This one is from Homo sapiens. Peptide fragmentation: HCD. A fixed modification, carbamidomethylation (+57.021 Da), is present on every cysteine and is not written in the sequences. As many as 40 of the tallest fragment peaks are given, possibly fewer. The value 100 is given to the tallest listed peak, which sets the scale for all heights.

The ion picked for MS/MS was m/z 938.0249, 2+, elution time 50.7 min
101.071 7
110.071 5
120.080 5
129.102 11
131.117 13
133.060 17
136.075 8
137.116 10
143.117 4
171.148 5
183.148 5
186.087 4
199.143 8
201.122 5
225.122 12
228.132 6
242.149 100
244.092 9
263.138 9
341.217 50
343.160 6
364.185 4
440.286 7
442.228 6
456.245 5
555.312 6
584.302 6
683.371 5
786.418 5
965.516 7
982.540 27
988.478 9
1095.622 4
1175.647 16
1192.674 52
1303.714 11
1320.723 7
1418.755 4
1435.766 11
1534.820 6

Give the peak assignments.
101.071 Imm-Q, 133.060 y1, 171.148 internal-VV-CO, 199.143 internal-VV, 225.122 b2-NH3, 228.132 y2-H2O, 242.149 b2, 244.092 internal-DQ, 341.217 b3, 343.160 internal-VDQ, 440.286 b4, 442.228 internal-QVVD, 555.312 b5, 683.371 b6, 786.418 y8, 965.516 y10-NH3, 982.540 y10, 1095.622 y11, 1175.647 y12-NH3, 1192.674 y12, 1303.714 y13-NH3, 1320.723 y13, 1435.766 y14, 1534.820 y15

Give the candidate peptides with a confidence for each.
LQVVDQPLPVRGGNVGIN
Estimated confidence: 99%
Runners-up: none found

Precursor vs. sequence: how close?
m/z calculated: 938.0260. Resulting error: -1.1 ppm.